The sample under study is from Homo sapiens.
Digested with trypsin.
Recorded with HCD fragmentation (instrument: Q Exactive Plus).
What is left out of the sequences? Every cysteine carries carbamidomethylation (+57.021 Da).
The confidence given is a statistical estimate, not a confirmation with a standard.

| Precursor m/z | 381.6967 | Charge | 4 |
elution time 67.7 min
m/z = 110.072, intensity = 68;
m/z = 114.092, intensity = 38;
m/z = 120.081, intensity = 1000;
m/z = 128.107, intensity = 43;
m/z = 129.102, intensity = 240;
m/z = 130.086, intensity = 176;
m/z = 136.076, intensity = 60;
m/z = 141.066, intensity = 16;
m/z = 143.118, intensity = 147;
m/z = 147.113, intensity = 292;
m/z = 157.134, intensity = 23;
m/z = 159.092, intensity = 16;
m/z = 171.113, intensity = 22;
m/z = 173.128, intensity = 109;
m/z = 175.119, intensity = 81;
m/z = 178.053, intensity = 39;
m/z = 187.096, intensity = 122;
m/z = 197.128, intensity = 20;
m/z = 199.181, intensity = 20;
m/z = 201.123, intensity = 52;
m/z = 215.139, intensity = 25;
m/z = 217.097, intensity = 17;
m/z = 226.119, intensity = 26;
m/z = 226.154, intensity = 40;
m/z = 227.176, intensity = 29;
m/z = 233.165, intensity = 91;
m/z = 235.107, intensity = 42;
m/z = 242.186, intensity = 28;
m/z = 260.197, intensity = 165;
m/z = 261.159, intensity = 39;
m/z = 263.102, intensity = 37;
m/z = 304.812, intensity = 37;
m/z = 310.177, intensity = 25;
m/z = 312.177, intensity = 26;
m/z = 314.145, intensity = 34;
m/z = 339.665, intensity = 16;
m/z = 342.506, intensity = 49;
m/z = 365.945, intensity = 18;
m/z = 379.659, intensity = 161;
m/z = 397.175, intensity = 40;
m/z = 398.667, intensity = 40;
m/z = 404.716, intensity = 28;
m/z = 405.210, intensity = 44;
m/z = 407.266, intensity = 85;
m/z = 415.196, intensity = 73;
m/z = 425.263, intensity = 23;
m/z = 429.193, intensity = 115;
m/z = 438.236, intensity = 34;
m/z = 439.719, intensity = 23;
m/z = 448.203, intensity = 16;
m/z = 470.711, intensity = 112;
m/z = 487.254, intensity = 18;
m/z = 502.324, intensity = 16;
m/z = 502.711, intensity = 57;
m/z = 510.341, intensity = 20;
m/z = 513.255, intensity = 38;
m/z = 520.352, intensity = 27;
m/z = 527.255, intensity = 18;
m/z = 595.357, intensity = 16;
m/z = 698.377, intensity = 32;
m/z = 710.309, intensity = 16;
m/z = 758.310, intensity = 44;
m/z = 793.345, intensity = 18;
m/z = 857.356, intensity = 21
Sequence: FDKDHDVM[Oxidation]LFLK
Posterior probability: 0.99
Calculated mass: 1522.7490 Da | Share of listed intensity explained: 63% | Bond coverage: 7 of 11 | Source protein: Ubiquitin carboxyl-terminal hydrolase 7 (USP7, Q93009) | Residues: 679-690 | Precursor neutral mass: 1522.758 Da
Marked peaks:
110.072  immonium H
120.081  immonium F
129.102  y1-18
130.086  y1-17
147.113  y1
187.096  b3-18^2
233.165  internal LF-28
235.107  a2
242.186  y2-18
260.197  y2
261.159  internal LF
263.102  b2
379.659  b6^2
407.266  y3
429.193  b7^2
502.711  b8^2
520.352  y4
758.310  b6